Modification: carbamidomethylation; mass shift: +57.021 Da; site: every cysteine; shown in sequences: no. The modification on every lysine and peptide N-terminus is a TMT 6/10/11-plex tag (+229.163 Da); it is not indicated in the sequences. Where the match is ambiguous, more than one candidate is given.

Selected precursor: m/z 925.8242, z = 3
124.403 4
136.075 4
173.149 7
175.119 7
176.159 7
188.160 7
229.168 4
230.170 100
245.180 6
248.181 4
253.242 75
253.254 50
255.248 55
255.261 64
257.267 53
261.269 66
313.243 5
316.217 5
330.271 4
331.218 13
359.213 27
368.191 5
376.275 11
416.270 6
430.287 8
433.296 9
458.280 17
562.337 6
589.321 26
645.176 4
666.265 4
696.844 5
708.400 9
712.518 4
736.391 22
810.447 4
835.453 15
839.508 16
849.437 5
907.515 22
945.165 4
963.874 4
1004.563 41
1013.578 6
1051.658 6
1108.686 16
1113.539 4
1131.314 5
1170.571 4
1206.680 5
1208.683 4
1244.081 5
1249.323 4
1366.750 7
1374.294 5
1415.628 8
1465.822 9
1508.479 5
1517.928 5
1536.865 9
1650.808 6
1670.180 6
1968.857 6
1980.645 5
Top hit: EVMFVYDGEDKPPTFEGK
Match probability: 99%
Lower-ranked matches: -
Modified residues: only the fixed ones
Explained intensity: 36%
Bond coverage: 13 of 17
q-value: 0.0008
From protein: Large ribosomal subunit protein bL32m (MGAL_10B013821, A0A8B6ERA7)
Position in protein: 143-160
Measured neutral mass: 2774.451 Da
Identified fragments: 230.17 = tag ion, 1004.56 = y7, 359.21 = b1, 589.32 = b3, 907.52 = y6, 736.39 = b4, 458.28 = b2, 835.45 = b5, 331.22 = a1, 376.28 = y1, 433.30 = y2, 430.29 = a2, 416.27 = y2-NH3, 562.34 = y3, 1170.57 = b8, 136.08 = immonium Y, 1113.54 = b7, 810.45 = y5

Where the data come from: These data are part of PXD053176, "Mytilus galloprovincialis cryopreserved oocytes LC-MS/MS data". Source organism: Mytilus galloprovincialis. Recorded for this sample: material: oocytes; multiplexed conditions: seawater control, DMSO 1.5 M, ethylene glycol 1.5 M, each cryoprotectant with flash freezing or monitored slow freezing; fraction: 4. The peptides come from proteins digested with trypsin. Acquisition was done on LTQ Orbitrap Elite.